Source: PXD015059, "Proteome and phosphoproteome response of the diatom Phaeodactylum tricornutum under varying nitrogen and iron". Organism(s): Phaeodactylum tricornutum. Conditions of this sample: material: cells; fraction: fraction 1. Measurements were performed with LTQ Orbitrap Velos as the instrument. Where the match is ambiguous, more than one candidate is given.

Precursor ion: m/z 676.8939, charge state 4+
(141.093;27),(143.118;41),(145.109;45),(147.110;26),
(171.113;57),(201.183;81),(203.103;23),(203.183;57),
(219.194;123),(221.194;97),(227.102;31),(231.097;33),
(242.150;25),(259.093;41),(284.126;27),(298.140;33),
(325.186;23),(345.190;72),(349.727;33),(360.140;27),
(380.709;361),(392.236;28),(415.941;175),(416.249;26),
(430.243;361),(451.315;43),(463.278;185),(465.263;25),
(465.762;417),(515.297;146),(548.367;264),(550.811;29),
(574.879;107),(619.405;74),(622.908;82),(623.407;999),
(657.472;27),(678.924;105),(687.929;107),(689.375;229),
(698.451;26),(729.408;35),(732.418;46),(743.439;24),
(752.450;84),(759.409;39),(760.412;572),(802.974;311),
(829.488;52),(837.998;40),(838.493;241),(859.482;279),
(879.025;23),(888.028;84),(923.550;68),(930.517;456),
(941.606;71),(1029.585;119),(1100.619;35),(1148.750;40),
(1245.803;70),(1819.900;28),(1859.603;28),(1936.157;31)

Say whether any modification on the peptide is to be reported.
Yes. Modification(s): an iTRAQ 8-plex tag on the N-terminus, an iTRAQ 8-plex tag on K15 and an iTRAQ 8-plex tag on K18.

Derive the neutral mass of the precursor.
Using (m/z − 1.00728) × 4, the mass is 2703.546 Da.

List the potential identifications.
{"(+304.21)-SAPEAVAVATEEPPK(+304.21)APK(+304.21)": "99%"}

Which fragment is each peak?
m/z 451.315: y1
m/z 548.367: y2
m/z 619.405: y3
m/z 1148.750: y5
m/z 574.879: y5^2+
m/z 1245.803: y6
m/z 623.407: y6^2+
m/z 415.941: y6^3+
m/z 687.929: y7^2+
m/z 752.450: y8^2+
m/z 802.974: y9^2+
m/z 838.493: y10^2+
m/z 888.028: y11^2+
m/z 923.550: y12^2+
m/z 463.278: b2
m/z 689.375: b4
m/z 760.412: b5
m/z 859.482: b6
m/z 930.517: b7
m/z 1029.585: b8
m/z 1100.619: b9
m/z 678.924: y7-18^2+
m/z 743.439: y8-18^2+
m/z 829.488: y10-18^2+
m/z 879.025: y11-18^2+
m/z 732.418: a5
m/z 143.118: AV-28 internal
m/z 171.113: AV internal
m/z 203.103: TE-28 internal
m/z 227.102: PE internal
m/z 231.097: TE internal
m/z 242.150: AVA internal
m/z 259.093: EE internal
m/z 298.140: APE internal
m/z 360.140: TEE internal
m/z 698.451: PPK(+304.21)A internal

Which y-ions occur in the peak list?
y1, y2, y3, y5, y6, y7, y8, y9, y10, y11 and y12.

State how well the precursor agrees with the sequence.
Calculation gives m/z 676.8967, hence an error of -4.1 ppm.

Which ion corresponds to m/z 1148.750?
The signal at m/z 1148.750 is annotated y5: the last 5 residues (PKAPK), charge 1+.

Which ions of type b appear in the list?
b2, b4, b5, b6, b7, b8 and b9.